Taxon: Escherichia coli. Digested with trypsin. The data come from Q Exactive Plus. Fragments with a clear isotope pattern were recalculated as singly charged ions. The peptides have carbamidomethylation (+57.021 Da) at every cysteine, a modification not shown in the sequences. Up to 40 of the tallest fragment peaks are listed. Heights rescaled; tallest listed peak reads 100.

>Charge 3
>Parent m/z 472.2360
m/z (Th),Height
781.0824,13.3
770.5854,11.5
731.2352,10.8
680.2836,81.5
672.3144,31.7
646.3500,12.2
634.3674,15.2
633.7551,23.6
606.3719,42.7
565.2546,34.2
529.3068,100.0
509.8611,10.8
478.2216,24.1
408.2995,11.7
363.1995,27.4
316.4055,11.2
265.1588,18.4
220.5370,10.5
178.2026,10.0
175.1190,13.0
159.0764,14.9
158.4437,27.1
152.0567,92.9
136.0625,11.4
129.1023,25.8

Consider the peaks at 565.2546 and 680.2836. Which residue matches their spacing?
The residue mass of aspartate (D) is 115.0269, which matches the gap of 115.0290.

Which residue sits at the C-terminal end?
R, arginine.

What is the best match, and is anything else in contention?
1. VGHLNLTDSDTSR (99%)

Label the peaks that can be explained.
175.1190 = y1, 363.1995 = y3, 478.2216 = y4, 565.2546 = y5, 680.2836 = y6, 634.3674 = b6, 129.1023 = a2, 606.3719 = a6